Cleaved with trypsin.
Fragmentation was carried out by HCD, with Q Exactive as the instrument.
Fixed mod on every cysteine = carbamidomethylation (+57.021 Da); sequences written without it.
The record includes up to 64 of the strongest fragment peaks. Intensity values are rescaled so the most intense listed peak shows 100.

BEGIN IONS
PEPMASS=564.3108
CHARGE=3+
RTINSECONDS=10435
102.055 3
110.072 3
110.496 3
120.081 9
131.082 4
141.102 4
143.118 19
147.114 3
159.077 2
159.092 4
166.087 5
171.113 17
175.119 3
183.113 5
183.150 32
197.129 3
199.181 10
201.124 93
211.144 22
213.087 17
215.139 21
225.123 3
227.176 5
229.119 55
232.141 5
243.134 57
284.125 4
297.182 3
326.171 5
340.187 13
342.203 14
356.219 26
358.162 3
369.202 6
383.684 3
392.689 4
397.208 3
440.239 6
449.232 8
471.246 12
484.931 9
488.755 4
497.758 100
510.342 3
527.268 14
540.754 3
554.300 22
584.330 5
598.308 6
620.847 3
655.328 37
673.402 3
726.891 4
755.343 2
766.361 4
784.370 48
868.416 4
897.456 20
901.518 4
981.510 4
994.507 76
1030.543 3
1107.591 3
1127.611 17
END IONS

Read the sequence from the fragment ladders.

Precursor m/z 564.3108 at 3+ works out to 1689.911 Da neutral mass.

The y series goes from the C-terminus, and its starting value is water plus a proton (19.018):
y1 175.119: +156.101 = R
y2 232.141: +57.022 = G
y3 369.202: +137.061 = H
y4 440.239: +71.037 = A
y5 527.268: +87.029 = S
y6 598.308: +71.040 = A
y7 655.328: +57.020 = G
y8 784.370: +129.042 = E
y9 897.456: +113.086 = L/I
y10 994.507: +97.051 = P
y11 1107.591: +113.084 = L/I
What is left from the last y ion to MH+: 583.33 = a gap (residues unknown)

b series, read from the N-terminus, beginning at a proton (1.007):
b2 229.119: +228.112 = tentatively D + L/I, or E + V, or M + P, order unknown
b3 342.203: +113.084 = L/I
b4 471.246: +129.043 = E
b5 584.330: +113.084 = L/I

Result: <gap 228.112>LELLPLEGASAHGR, incomplete where a mass is shown. Each L may be isoleucine.

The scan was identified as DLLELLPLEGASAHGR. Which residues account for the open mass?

The gap of 228.112 is DL, calculated 228.111.
The peptide's calculated mass is 1689.905 Da.

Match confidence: confident
Peak labels: 175.119 y1+ +R, 232.141 y2+ +G, 369.202 y3+ +H, 440.239 y4+ +A, 527.268 y5+ +S, 598.308 y6+ +A, 655.328 y7+ +G, 784.370 y8+ +E, 392.689 y8++, 897.456 y9+ +L, 449.232 y9++, 994.507 y10+ +P, 497.758 y10++, 1107.591 y11+ +L, 554.300 y11++, 229.119 b2+ +DL, 342.203 b3+ +L, 471.246 b4+ +E, 584.330 b5+ +L, 766.361 y8-H2O+, 383.684 y8-H2O++, 488.755 y10-H2O++, 201.124 a2+, 131.082 int(AS-CO), 159.077 int(AS), 183.150 int(LP-CO), 199.181 int(LL-CO), 211.144 int(LP), 215.139 int(LE-CO), 225.123 int(LE-H2O), 227.176 int(LL), 243.134 int(LE), 340.187 int(PLE), 356.219 int(LLE), 397.208 int(PLEG), 102.055 immonium E, 110.072 immonium H
Looks chimeric with: GLAPDLPEDLYHLIK (3+, m/z 565.31): 147.114 y1+, 171.113 b2+, 510.342 y4+, 673.402 y5+, 901.518 y7+, 1127.611 y9+